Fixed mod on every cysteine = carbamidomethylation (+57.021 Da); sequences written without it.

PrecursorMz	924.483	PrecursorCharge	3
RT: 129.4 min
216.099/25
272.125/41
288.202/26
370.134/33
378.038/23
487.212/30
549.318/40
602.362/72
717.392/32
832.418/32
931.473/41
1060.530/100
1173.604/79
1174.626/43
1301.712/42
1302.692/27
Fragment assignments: 288.202 -> y2 +LR; 602.362 -> y5 +SVQ; 717.392 -> y6 +D; 832.418 -> y7 +D; 931.473 -> y8 +V; 1060.530 -> y9 +E; 1173.604 -> y10 +I; 1301.712 -> y11 +K; 272.125 -> b3 +GDV; 487.212 -> b6 +SGA; 216.099 -> SGA internal
Proposed sequence: GDVSGAVEALEESLLKIEVDDSVQLR
Probability: 90%
Modifications: none; Calculated monoisotopic mass: 2770.4236 Da; Explained intensity: 76%; Order taken from the database: G1-V3, S4-A6, V7-L15, S22-Q24, L25-R26

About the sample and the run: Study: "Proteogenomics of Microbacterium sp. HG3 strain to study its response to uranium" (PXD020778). Source organism: Microbacterium sp. Proteins were separated by SDS-PAGE, gel bands were excised and digested with trypsin, and peptides were analysed by nanoLC-MS/MS with a 180-min gradient on a Q Exactive HF. The sample: strain: HG3. The proteins underwent trypsin digestion. For these measurements the instrument was Q Exactive HF.